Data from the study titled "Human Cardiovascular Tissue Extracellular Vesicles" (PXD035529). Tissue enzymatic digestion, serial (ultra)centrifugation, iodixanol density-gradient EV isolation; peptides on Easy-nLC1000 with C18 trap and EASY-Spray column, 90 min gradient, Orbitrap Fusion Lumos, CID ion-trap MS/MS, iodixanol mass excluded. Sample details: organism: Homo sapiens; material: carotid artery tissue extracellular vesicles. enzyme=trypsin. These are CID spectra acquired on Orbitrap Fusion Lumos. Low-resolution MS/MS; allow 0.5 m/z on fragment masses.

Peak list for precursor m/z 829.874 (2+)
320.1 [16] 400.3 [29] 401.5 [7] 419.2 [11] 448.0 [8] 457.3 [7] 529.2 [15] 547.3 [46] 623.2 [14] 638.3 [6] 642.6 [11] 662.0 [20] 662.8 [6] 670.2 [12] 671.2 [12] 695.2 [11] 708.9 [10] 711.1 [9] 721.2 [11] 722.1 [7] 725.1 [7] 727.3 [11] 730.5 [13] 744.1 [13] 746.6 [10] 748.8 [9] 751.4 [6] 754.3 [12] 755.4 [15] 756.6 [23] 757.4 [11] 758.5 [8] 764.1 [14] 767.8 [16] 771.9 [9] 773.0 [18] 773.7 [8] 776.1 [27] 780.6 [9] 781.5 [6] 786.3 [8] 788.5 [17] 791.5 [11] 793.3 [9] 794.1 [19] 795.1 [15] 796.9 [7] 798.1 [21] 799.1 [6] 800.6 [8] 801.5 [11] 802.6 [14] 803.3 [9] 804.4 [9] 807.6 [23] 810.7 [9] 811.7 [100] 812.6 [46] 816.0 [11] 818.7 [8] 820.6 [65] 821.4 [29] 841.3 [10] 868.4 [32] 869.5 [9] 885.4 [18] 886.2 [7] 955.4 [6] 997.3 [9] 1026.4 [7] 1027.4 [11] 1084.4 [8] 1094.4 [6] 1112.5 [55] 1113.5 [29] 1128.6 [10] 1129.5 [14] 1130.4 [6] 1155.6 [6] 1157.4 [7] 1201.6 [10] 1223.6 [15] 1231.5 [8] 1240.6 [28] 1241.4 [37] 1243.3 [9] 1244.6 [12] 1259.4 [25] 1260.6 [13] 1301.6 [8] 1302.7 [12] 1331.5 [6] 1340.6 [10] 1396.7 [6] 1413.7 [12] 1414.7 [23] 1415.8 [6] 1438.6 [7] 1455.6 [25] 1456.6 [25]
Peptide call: DGFVQDEGTM[Dioxidation]FPVGK (90%)
Molecular formula: C72H107N17O26S | Intensity explained: 44% | Bonds covered: 10 of 14 | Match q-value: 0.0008 | From protein: Complement component C7 (C7, P10643) | Neutral mass: 1657.733 Da | Order not shown by the fragments: D1-G2, T9-M10, P12-V13, G14-K15
Peaks accounted for: 320.1 = b3 | 400.3 = y4 | 401.5 = y4 13C | 419.2 = b4 | 529.2 = b5-H2O | 547.3 = y5 | 744.1 = y13²⁺ | 811.7 = y7 | 812.6 = y7 13C | 820.6 = precursor-H2O²⁺ | 868.4 = y8 | 869.5 = y8 13C | 997.3 = y9 | 1084.4 = a10 | 1112.5 = y10 | 1113.5 = y10 13C | 1223.6 = y11-NH3 | 1231.5 = a11 | 1240.6 = y11 | 1241.4 = b11-H2O | 1259.4 = b11 | 1260.6 = b11 13C | 1438.6 = b13-NH3 | 1455.6 = b13 | 1456.6 = b13 13C